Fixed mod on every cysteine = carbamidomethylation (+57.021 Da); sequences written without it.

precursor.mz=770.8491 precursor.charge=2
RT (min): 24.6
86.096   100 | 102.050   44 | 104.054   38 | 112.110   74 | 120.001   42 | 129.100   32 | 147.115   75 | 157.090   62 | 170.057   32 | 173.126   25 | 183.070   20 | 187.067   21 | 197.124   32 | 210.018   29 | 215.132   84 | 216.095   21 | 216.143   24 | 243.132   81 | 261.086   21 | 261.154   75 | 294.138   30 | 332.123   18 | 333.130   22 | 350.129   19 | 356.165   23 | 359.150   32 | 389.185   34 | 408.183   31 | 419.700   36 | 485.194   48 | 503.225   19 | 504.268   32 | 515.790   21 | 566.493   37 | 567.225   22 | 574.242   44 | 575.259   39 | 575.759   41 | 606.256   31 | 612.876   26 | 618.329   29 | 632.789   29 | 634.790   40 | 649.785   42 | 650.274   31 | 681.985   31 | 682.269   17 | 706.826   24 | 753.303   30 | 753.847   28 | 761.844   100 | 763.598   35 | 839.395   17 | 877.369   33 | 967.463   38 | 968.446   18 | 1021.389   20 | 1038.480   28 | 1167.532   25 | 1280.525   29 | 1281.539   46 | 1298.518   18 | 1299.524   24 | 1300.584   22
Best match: EIMEAEGYNKDNK [confident]
Molecular formula: C64H101N17O25S | Precursor error: -2.5 ppm | Cleavages seen: 9 of 12 | Source protein: ABC transporter substrate-binding protein (dppA, I3R0P6) | Taxon: Haloferax mediterranei | Measured neutral mass: 1539.684 Da | Order not fixed by the main ion series: E1-I2, G7-Y8, K10-D11
Peak labels:
mz,ion
86.096,Imm-L/I
104.054,Imm-M
147.115,y_1
243.132,b_2
261.154,y_2
356.165,b_3-H2O
359.150,y_3-NH3
419.700,y_7²⁺
503.225,b_4
504.268,y_4
575.259,y_10-H2O²⁺
575.759,y_10-NH3²⁺
618.329,y_5
649.785,y_11²⁺
761.844,p-H2O²⁺
967.463,y_8
1038.480,y_9
1167.532,y_10
1280.525,b_11
1281.539,y_11-NH3

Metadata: The material is from Haloferax mediterranei ATCC 33500. The study characterises the membrane proteome of the haloarchaeon Haloferax mediterranei grown anaerobically with nitrate (denitrifying conditions). Membranes were solubilised with Triton X-100 into micelles, which were enriched for denitrification enzymes by two anion-exchange chromatography steps, and the crude extract and eluates were analysed by LC-MS/MS. The sample: strain: R-4 (ATCC 33500); material: membrane fraction (detergent micelles); genotype: wild type; treatment: anaerobic with 50 mM nitrate (denitrifying); time: 6 days anaerobic incubation; medium: 20% salt water with 0.5% yeast extract; extract: Triton X-100 solubilised membrane proteins; method: reversed-phase peptide LC, positive ESI QTOF, Auto MS/MS. The sample was digested using trypsin. Peptides were fragmented with CID.